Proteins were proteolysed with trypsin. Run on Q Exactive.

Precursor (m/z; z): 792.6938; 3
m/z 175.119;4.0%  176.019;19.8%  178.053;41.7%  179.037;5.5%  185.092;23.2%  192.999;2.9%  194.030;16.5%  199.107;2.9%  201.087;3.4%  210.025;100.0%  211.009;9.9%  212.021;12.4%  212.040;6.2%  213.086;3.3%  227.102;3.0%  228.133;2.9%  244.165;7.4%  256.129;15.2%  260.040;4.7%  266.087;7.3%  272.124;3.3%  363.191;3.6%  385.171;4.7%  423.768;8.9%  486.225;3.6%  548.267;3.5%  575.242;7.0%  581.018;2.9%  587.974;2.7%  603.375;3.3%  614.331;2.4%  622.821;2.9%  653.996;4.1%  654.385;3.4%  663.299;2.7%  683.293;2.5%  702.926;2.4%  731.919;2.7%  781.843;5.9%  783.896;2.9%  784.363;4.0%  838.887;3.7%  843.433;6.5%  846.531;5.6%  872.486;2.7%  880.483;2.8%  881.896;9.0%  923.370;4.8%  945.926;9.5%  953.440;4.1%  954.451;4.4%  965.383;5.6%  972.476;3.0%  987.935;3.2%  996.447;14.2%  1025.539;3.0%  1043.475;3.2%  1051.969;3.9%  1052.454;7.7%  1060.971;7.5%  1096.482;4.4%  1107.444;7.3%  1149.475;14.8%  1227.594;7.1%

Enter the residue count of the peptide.
21 residues.

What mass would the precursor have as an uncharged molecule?
2375.060 Da, the result of (m/z minus 1.00728) times 3.

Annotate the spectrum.
b2 at 185.092; a3 at 228.133; b3 at 256.129; AAE internal at 272.124; y3 at 363.191; b4 at 385.171; b5 at 486.225; y5 at 548.267; y10++ at 575.242; y6 at 663.299; b7-H2O at 683.293; y13++ at 781.843; b14-NH3++ at 784.363; y15++ at 881.896; y8 at 923.370; y16++ at 945.926; y17-NH3++ at 987.935; y17++ at 996.447; y18-H2O++ at 1051.969; y18-NH3++ at 1052.454; y18++ at 1060.971; y19++ at 1096.482; y10 at 1149.475; b11 at 1227.594

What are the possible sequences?
1. (ac)-AAAETQSLREQPEMEDANSEK, 99%

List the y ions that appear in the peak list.
y3, y5, y6, y8, y10, y13, y15, y16, y17, y18 and y19.

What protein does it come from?
Serine/threonine-protein kinase PRP4 homolog (PRP4K, Q13523, Homo sapiens), residues 2 to 22.